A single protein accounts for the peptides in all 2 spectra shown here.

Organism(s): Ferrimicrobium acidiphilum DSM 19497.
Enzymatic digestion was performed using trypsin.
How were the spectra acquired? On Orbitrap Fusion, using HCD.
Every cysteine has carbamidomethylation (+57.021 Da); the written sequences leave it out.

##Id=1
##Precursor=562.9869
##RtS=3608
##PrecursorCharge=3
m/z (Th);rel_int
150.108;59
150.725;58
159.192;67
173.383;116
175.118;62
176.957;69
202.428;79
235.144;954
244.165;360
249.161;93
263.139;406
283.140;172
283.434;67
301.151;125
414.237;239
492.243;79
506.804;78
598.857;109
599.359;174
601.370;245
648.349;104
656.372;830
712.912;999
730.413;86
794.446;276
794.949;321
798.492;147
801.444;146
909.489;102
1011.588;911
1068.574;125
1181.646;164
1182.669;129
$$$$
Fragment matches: a2 at 235.144 | y2 at 244.165 | b2 at 263.139 | int. N[Deamidated]GK at 301.151 | int. IN[Deamidated]GK at 414.237 | y11(2+) at 598.857 | y5 at 601.370 | y12(2+) at 656.372 | y13(2+) at 712.912 | y6 at 730.413 | y14(2+) at 794.446 | y14(2+) iso1 at 794.949 | y7 at 801.444 | y9 at 1011.588 | b10-H2O at 1068.574
ID: VYIN[Deamidated]GKPIAEPFLPK
Confidence: almost certain, 98%
Other contenders: none in contention

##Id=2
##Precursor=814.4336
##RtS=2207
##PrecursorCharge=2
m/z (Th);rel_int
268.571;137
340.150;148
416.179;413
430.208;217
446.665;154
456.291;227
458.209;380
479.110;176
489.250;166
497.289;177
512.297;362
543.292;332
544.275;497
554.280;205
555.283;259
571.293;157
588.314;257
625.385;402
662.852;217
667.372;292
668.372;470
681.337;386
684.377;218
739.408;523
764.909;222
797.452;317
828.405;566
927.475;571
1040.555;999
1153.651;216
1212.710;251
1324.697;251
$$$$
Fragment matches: y4 at 416.179 | b5-NH3 at 458.209 | int. IVFH at 497.289 | int. VFHK at 512.297 | y5 at 544.275 | b6-NH3 at 571.293 | b6 at 588.314 | y12(2+) at 662.852 | y6 at 681.337 | b7-NH3 at 684.377 | b14-NH3(2+) at 739.408 | y14(2+) at 764.909 | y7 at 828.405 | y8 at 927.475 | y9 at 1040.555 | y10 at 1153.651 | b11 at 1212.710 | y12 at 1324.697
ID: VGFGNIIVFHKPAND
Confidence: almost certain, 99%
Other contenders: none in contention

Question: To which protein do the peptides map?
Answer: Signal peptidase I (sipT, A0A0D8FXK4).

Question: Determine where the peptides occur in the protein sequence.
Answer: VGFGNIIVFHKPAND (76-90), VYINGKPIAEPFLPK (118-132).

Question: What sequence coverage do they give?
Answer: 30 of 195 residues (15%).